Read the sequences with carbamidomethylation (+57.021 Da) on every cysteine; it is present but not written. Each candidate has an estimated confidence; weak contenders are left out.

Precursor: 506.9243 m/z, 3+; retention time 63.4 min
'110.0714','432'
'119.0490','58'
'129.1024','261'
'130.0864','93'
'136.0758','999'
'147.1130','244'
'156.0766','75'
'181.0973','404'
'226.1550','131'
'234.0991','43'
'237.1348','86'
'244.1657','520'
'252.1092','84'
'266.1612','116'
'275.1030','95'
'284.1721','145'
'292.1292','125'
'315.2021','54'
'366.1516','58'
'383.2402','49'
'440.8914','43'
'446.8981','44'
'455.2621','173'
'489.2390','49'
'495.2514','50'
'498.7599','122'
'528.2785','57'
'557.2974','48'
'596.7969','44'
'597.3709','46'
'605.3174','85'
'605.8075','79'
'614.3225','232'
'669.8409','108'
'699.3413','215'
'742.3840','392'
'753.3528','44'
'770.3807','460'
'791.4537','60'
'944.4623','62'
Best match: YQGGHNAGHTIVHK
P(correct): 99%
Molecular formula: C66H99N23O19
Monoisotopic mass: 1517.7488 Da
Precursor error: +1.5 ppm
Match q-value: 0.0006
Measured neutral mass: 1517.751 Da
Order taken from the database: Y1-Q2, H5-A7, G8-H9, T10-I11
Annotation: 147.1130 y1 +K; 284.1721 y2 +H; 383.2402 y3 +V; 597.3709 y5 +TI; 791.4537 y7 +GH; 557.2974 y10^2 +HNA; 614.3225 y12^2 +GG; 292.1292 b2 +YQ; 129.1024 y1-H2O; 130.0864 y1-NH3; 266.1612 y2-H2O; 605.3174 y12-H2O^2; 605.8075 y12-NH3^2; 669.8409 y13-NH3^2; 275.1030 b2-NH3; 237.1348 int. VH; 252.1092 int. HN; 366.1516 int. GGHN; 110.0714 immonium H; 136.0758 immonium Y

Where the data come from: Conditions of this sample: organism: Helicobacter pylori. The proteins were cleaved with trypsin.